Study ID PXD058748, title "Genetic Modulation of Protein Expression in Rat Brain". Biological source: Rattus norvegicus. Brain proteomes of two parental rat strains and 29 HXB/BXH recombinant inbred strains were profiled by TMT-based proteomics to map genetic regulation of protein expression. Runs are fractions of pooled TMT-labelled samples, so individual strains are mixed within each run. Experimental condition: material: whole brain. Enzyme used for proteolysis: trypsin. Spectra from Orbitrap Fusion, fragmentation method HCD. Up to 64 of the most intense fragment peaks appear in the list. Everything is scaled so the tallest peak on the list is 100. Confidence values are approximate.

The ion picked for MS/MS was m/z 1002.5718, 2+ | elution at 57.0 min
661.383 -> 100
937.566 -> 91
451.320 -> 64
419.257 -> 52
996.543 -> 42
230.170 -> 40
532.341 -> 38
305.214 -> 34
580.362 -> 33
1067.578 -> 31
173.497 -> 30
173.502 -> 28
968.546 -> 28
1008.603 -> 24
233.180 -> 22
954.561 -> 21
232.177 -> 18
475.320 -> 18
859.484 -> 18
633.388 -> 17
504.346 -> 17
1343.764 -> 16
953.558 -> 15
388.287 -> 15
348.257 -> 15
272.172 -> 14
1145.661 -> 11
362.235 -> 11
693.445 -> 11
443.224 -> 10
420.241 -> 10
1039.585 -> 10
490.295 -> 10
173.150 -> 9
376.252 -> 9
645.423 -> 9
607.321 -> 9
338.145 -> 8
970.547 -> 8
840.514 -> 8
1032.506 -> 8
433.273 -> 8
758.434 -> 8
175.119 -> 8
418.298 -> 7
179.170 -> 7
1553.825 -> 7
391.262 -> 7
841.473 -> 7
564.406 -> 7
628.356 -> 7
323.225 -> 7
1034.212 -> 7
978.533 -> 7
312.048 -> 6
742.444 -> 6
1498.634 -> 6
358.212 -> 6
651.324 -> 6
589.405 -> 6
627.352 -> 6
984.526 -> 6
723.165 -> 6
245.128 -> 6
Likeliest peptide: (tmtpro)-NIEPTHAPFIEK(tmtpro) - secure
Precursor mass error: -2.3 ppm; Share of listed intensity explained: 61%; Bond coverage: 11 of 11; Measured neutral mass: 2003.129 Da
Fragment assignments: internal PF 245.128, intact tag 305.214, internal PFI 358.212, a_1 391.262, b_1 419.257, y_1 451.320, a_2 504.346, b_2 532.341, y_2 580.362, a_3 633.388, internal PTHAPF 651.324, b_3 661.383, y_3 693.445, b_4 758.434, y_4 840.514, b_5-H2O 841.473, b_5 859.484, y_5 937.566, a_6 968.546, b_6-H2O 978.533, b_6 996.543, y_6 1008.603, a_7 1039.585, b_7 1067.578, y_7 1145.661, y_9 1343.764, b_11 1553.825